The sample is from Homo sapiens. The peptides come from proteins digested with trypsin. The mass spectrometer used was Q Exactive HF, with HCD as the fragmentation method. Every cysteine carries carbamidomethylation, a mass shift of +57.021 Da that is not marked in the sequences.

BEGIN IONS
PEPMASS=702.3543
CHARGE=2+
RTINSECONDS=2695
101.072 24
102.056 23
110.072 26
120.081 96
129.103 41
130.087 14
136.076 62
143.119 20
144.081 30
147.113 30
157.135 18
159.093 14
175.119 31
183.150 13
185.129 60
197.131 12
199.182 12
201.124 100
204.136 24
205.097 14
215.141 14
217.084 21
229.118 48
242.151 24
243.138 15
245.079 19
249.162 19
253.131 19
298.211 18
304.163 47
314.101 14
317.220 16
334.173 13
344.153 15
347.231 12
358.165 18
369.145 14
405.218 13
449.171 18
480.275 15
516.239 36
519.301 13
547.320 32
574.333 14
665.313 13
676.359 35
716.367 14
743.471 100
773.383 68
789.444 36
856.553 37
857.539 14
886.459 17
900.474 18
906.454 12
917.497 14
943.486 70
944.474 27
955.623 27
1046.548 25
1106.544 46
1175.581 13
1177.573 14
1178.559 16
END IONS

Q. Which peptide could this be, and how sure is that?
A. DLEEQIETELGK (confidence 99%)

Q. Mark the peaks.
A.
201.124,a2
229.118,b2
129.103,y1-H2O
789.444,y7
676.359,y6
547.320,y5
147.113,y1
1046.548,y9
101.072,Imm-Q
204.136,y2
102.056,Imm-E
358.165,b3
900.474,y8-NH3
317.220,y3
917.497,y8
130.087,y1-NH3
1175.581,y10

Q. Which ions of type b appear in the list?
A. b2 and b3.